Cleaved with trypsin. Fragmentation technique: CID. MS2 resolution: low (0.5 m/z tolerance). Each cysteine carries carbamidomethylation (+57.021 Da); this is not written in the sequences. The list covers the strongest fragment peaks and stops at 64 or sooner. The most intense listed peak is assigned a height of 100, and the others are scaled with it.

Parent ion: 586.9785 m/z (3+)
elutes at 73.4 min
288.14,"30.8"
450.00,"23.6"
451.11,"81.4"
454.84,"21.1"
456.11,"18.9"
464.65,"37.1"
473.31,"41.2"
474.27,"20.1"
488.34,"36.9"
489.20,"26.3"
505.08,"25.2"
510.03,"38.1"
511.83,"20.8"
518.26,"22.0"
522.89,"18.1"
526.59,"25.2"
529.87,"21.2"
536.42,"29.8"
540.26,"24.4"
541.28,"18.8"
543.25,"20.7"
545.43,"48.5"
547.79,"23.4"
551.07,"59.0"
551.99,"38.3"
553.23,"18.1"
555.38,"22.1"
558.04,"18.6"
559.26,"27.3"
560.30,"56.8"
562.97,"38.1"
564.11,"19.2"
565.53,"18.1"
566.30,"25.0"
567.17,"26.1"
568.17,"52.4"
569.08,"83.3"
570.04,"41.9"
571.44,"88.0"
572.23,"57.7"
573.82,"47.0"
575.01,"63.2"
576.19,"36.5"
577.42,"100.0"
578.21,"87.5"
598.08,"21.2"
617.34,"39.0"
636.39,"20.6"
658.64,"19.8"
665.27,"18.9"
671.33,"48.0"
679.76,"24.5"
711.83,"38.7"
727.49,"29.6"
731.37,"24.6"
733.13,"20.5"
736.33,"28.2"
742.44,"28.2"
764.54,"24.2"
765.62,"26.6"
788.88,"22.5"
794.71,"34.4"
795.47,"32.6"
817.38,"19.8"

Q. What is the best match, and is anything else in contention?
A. LSEIQSGVQEAESLIR (secure)

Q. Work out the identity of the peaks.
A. y2 288.14; y8++ 473.31; y4 488.34; y9++ 522.89; b10++ 536.42; b5 571.44; y5 617.34; b12++ 636.39; b13++ 679.76; b14++ 736.33; y7 817.38

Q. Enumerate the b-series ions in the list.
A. b5, b10, b12, b13 and b14.

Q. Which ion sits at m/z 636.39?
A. Ion b12++ is the peak at m/z 636.39: the first 12 residues (LSEIQSGVQEAE), charge 2+.

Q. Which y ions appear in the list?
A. y2, y4, y5, y7, y8 and y9.

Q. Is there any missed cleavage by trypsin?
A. None present.